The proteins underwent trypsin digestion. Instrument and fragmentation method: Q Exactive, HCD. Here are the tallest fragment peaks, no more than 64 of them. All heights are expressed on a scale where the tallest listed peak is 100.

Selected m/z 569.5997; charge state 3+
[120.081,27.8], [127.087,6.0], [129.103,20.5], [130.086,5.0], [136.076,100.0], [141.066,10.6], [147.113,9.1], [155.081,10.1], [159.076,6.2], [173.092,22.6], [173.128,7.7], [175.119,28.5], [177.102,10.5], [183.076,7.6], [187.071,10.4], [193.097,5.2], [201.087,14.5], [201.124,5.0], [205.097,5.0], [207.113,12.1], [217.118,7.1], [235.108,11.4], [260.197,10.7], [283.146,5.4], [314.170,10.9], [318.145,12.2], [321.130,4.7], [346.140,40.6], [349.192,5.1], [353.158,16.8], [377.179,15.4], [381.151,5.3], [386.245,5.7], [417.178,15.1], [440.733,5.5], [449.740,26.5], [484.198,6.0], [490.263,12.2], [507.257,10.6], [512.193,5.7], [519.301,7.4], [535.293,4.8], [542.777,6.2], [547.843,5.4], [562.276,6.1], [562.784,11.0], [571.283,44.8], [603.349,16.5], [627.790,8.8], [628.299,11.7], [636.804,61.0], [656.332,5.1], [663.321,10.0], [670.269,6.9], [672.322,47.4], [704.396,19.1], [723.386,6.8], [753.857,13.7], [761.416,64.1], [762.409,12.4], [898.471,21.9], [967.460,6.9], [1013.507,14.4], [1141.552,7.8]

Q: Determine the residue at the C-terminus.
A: Residue: arginine (R).

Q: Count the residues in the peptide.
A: Residue count: 16.

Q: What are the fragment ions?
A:
175.119,y1 +R
377.179,y3 +SD
490.263,y4 +I
603.349,y5 +L
704.396,y6 +T
761.416,y7 +G
898.471,y8 +H
449.740,y8++
1013.507,y9 +D
507.257,y9++
542.777,y10++ +A
1141.552,y11 +G
571.283,y11++
636.804,y12++ +M
672.322,y13++ +A
753.857,y14++ +Y
201.087,b2 +EA
440.733,y8-H2O++
562.276,y11-H2O++
627.790,y12-H2O++
628.299,y12-NH3++
663.321,y13-H2O++
183.076,b2-H2O
346.140,b3-H2O
417.178,b4-H2O
173.092,a2
141.066,int(GT-H2O)
159.076,int(GT)
173.128,int(IS-CO)
187.071,int(AD)
201.124,int(IS)
207.113,int(AY-CO)
235.108,int(AY)
381.151,int(GADH)
136.076,imm(Y)

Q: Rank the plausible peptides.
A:
1. EAYAMGADHGTLISDR (prob. 99%)

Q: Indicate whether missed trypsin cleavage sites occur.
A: No missed cleavages.

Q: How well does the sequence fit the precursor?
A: The mass error is +2.5 ppm, as the calculated m/z is 569.5983.